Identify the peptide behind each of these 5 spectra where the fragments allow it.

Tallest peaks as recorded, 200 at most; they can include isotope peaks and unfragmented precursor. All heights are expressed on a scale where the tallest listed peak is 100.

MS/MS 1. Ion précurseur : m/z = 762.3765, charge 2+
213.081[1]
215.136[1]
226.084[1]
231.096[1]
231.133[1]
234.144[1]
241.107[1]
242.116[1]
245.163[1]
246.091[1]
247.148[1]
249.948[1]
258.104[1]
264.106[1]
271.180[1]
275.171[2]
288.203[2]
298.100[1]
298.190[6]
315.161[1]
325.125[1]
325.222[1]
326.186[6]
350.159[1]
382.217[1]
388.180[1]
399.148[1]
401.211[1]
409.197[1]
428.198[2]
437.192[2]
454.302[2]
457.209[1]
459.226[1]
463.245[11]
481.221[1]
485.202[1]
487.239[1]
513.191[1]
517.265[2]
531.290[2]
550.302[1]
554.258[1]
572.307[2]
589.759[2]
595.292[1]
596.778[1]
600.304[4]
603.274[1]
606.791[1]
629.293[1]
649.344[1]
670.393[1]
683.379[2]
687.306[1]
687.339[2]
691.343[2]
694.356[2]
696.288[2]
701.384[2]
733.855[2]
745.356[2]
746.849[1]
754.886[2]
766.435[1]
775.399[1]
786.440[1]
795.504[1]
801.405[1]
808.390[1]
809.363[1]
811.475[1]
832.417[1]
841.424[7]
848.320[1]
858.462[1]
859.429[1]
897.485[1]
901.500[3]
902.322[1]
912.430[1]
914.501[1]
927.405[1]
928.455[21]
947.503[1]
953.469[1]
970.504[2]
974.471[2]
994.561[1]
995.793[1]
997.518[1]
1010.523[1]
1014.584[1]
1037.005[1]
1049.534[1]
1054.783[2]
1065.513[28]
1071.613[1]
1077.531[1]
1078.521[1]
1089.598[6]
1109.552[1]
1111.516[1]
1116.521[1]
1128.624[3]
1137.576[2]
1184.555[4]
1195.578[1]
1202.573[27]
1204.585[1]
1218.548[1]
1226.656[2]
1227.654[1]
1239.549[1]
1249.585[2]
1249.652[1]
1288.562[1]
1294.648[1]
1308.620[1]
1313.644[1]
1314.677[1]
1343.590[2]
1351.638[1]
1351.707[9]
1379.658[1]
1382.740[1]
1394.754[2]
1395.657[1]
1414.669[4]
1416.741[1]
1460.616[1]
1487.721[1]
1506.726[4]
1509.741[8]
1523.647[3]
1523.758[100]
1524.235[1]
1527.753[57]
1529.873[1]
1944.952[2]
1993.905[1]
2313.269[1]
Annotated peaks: nothing assigned
Rank 1: unidentified

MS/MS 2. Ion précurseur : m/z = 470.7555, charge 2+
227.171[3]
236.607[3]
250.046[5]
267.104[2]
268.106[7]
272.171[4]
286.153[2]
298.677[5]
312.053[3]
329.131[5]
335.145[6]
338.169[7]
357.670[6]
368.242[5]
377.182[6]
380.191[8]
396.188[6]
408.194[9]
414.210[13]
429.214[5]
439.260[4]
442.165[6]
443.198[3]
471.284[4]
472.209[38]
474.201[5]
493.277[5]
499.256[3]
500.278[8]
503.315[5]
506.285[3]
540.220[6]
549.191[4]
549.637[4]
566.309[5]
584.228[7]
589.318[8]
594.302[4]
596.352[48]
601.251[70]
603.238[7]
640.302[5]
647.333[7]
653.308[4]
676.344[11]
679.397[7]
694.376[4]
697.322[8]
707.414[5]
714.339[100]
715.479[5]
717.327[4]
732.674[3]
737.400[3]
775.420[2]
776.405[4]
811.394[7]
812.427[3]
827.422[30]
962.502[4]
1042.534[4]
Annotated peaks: 335.15 is y2; 601.25 is y4; 714.34 is y5; 357.67 is y5++; 827.42 is y6; 414.21 is y6++; 227.17 is b2; 584.23 is y4-NH3; 697.32 is y5-NH3; 380.19 is int LEH; 493.28 is int LLEH; 540.22 is int LEHC[Carbamidomethyl]
Rank 1: LLLEHC[Carbamidomethyl]R (very low) / ILLEHC[Carbamidomethyl]R (very low)
The sequence fits with Ile and with Leu.

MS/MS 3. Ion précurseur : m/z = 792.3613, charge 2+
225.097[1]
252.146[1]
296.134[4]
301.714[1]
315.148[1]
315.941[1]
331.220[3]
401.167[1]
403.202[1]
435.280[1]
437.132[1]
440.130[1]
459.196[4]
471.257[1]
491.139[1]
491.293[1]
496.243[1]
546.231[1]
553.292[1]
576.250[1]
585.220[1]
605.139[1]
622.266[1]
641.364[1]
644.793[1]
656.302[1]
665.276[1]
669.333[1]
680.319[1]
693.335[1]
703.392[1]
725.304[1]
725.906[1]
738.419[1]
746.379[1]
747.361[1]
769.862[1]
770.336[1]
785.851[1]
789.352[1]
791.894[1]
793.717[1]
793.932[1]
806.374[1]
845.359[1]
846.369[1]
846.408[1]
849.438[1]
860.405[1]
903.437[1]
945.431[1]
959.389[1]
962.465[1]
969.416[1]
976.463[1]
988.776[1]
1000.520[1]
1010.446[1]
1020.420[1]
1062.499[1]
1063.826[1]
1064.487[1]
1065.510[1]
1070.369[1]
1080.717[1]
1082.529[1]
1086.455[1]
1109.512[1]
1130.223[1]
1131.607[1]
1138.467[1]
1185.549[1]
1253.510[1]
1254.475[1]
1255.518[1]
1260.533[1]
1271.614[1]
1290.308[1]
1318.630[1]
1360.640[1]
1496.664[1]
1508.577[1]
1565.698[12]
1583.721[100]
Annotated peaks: 331.22 is y2; 962.47 is y7; 644.79 is y9++; 680.32 is y10++; 1496.66 is y11; 225.10 is b2; 296.13 is b3; 459.20 is b4; 622.27 is b5; 1138.47 is b9; 1253.51 is b10; 846.37 is y6-NH3; 945.43 is y7-NH3
Rank 1: SHAYYVC[Carbamidomethyl]AWDRR (high)
Calculated mass: 1582.7099 Da

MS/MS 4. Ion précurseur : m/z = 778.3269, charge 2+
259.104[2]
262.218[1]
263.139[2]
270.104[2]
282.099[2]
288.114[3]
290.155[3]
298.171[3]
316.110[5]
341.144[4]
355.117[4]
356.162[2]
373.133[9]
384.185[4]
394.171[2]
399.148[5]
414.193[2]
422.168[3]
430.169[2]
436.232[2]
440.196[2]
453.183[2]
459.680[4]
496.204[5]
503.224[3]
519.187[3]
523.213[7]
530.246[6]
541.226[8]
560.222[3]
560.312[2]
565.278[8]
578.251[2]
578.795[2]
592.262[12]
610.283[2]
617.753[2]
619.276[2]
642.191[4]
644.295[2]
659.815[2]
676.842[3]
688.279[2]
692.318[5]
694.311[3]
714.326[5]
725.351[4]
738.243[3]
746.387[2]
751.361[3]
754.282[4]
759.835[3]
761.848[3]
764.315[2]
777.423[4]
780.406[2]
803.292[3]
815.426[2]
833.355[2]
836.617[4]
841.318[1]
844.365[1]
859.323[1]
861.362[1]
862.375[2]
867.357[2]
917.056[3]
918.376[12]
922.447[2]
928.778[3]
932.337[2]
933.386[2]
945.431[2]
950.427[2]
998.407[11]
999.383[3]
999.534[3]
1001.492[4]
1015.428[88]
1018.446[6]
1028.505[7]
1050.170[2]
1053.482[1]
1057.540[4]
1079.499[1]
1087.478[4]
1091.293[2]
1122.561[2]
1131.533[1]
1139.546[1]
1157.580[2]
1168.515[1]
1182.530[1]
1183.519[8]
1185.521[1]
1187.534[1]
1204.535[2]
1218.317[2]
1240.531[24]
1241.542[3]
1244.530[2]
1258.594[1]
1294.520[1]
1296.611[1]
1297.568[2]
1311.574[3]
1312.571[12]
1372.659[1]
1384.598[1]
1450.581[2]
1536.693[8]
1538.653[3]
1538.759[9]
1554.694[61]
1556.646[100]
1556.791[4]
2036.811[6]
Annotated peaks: 530.25 is y4; 918.38 is y7; 1015.43 is y8; 1183.52 is y10; 592.26 is y10++; 1240.53 is y11; 1311.57 is y12; 316.11 is b3; 373.13 is b4; 541.23 is b6; 1294.52 is b12; 998.41 is y8-NH3; 523.21 is b6-H2O; 288.11 is a3; 754.28 is int PPC[Carbamidomethyl]MMH; 1241.54 is y11 13C
Rank 1: DEAGPAPPC[Carbamidomethyl]MMHSR (high)
Calculated mass: 1554.6378 Da

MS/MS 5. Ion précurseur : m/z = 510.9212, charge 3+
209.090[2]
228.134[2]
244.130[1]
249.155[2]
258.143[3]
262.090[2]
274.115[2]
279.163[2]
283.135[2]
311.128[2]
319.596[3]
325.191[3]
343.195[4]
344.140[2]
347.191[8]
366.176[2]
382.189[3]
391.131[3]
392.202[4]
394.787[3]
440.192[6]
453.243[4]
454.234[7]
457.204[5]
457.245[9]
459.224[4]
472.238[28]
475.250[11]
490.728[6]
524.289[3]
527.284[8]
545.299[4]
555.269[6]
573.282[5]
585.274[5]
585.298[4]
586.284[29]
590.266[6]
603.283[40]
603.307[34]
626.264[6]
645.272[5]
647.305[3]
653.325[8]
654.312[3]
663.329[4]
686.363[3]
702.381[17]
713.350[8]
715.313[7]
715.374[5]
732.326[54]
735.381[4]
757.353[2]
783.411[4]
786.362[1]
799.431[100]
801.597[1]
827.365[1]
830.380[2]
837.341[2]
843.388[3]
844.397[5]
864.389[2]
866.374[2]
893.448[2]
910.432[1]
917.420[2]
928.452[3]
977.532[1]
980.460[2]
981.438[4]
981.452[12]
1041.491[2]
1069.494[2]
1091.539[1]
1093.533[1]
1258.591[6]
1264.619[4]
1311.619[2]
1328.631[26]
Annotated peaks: 347.19 is y3; 475.25 is y4; 603.31 is y5; 702.38 is y6; 799.43 is y7; 244.13 is b2; 343.20 is b3; 472.24 is b4; 603.28 is b5; 732.33 is b6; 928.45 is b8; 258.14 is y2-H2O; 457.25 is y4-H2O; 585.30 is y5-H2O; 586.28 is y5-NH3; 1041.49 is y9-H2O; 325.19 is b3-H2O; 454.23 is b4-H2O; 585.27 is b5-H2O; 910.43 is b8-H2O; 228.13 is int VQ; 453.24 is int PVQQ; 457.20 is int QQAE; 653.33 is int PVQQAE
Rank 1: KDVEMEPVQQAEK (very high)
Calculated mass: 1529.7396 Da

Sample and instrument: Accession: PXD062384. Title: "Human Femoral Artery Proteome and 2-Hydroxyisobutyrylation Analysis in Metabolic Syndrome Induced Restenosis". The sample was obtained from Homo sapiens. Digestion was done with trypsin. The mass spectrometer was timsTOF Pro. Processing: isotope clusters collapsed and converted to charge 1; other peaks left as measured.